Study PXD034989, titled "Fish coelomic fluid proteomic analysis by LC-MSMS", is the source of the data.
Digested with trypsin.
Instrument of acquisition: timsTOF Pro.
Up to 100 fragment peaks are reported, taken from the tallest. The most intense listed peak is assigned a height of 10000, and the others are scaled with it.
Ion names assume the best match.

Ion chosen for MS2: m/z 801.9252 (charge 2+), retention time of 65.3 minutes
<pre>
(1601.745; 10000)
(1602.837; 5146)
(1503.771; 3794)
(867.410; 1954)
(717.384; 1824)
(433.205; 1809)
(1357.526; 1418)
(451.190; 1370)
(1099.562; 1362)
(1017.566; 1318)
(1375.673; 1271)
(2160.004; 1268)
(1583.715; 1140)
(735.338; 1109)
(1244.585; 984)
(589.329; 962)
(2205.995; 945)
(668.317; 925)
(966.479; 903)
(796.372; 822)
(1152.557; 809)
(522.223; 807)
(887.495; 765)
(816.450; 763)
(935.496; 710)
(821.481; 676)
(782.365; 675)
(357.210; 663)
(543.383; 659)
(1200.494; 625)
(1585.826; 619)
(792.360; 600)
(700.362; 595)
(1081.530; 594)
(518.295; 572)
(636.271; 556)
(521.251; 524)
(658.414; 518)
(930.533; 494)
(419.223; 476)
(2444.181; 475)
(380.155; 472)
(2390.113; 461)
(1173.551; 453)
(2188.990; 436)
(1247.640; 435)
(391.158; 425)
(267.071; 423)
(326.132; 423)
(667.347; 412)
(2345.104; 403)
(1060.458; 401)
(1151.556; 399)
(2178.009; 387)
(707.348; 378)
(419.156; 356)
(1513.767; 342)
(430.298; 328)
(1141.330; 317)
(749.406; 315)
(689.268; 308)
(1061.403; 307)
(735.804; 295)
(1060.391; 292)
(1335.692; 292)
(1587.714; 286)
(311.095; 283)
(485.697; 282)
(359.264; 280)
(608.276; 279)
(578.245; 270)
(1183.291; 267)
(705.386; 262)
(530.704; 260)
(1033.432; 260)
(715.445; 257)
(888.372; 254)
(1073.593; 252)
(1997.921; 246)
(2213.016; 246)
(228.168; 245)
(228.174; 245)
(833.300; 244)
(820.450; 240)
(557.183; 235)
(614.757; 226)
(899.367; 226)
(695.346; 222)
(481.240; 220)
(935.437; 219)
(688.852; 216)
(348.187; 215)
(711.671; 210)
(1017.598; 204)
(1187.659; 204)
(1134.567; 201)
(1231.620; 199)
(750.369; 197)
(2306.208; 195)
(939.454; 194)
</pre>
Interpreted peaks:
  359.264 y3 +LVK
  430.298 y4 +A
  543.383 y5 +I
  658.414 y6 +D
  821.481 y7 +Y
  1099.562 y9 +YD
  1375.673 y11 +EF
  1503.771 y12 +K
  228.174 b2 +VK
  357.210 b3 +E
  667.347 b5 +FY
  782.365 b6 +D
  1060.458 b8 +YD
  1173.551 b9 +I
  1244.585 b10 +A
  228.168 y2-H2O
  522.223 b8-NH3^2
  1602.837 prec
Proposed sequence: VKEFYDYDIALVK - 0.99
PTMs: none; Theoretical neutral mass: 1601.8341 Da; Error: +1.1 ppm; Intensity explained: 27%; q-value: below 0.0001; Observed mass: 1601.836 Da